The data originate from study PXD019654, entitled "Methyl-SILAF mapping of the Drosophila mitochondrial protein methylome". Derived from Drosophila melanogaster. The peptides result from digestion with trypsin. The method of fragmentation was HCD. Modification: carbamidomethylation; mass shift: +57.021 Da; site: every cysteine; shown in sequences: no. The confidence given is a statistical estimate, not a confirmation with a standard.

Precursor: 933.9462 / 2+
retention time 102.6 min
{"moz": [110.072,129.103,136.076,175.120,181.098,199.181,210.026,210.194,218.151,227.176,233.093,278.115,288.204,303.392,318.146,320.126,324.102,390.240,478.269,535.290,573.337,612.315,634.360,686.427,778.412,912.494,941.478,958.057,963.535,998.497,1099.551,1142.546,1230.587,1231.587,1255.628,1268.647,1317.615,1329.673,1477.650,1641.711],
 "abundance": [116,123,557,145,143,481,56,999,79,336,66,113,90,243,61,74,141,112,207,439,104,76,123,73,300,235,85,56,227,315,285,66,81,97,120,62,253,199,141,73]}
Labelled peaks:
136.076: immonium Y
199.181: a2
535.290: y5
227.176: b2
998.497: y10
778.412: y8
1099.551: y11
1317.615: y13
478.269: y4
324.102: internal-YC
1477.650: y14
129.103: y1-H2O
634.360: y6
278.115: internal-GYG
390.240: b3
1231.587: y12 M+1
941.478: y9
1230.587: y12
218.151: y2
318.146: internal-GPY
Possible identities:
  LIYCSMTGYGSVGPYAK [0.99]
Modified residues: only the fixed ones | Molecular formula: C84H127N19O25S2 | Matched intensity: 57% | From protein: LP04613p (Dmel\CG10877, Q9VDL4) | Order not fixed by the main ion series: G10-S11, P14-Y15, A16-K17